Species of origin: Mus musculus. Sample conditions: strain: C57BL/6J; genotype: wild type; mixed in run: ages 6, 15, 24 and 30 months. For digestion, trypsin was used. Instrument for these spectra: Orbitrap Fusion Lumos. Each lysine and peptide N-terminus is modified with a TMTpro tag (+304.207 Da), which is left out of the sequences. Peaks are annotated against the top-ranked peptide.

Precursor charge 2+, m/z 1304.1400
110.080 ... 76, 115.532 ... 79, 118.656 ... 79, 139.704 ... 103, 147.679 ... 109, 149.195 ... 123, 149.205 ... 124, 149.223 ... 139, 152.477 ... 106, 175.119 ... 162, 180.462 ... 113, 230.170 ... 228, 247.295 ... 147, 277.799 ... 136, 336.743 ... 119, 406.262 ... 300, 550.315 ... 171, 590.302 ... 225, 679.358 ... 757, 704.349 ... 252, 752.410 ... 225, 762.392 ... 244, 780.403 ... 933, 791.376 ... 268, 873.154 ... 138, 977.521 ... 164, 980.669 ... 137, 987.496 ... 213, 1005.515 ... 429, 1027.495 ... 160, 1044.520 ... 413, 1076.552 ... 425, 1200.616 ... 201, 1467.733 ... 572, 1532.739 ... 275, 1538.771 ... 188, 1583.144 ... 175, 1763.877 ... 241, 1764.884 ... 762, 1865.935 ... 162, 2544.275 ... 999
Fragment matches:
175.119 y(1)
590.302 y(6)
704.349 y(8)
791.376 y(9)
987.496 y(11)
1044.520 y(12)
1200.616 y(14)
406.262 b(1)
550.315 b(3)
679.358 b(4)
780.403 b(5)
1005.515 b(7)
1076.552 b(8)
1027.495 y(12)-NH3
1467.733 y(17)-CH4SO
1538.771 y(18)-CH4SO
1763.877 y(20)-CH4SO
762.392 b(5)-H2O
752.410 a(5)
977.521 a(7)
ID: TGSETPQAPM[Oxidation]SGVGPVSGGPGGFGR
How sure: firm
Competing matches: none found
Mods: oxidation on M10; Molecular formula: C104[13C]7H176N30[15N]2O38S; Calculated monoisotopic mass: 2606.2720 Da; Precursor error: -2.5 ppm; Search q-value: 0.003; Order not shown by the fragments: G2-S3, P6-Q7, P9-S11, G12-V13, P15-V16, P20-G24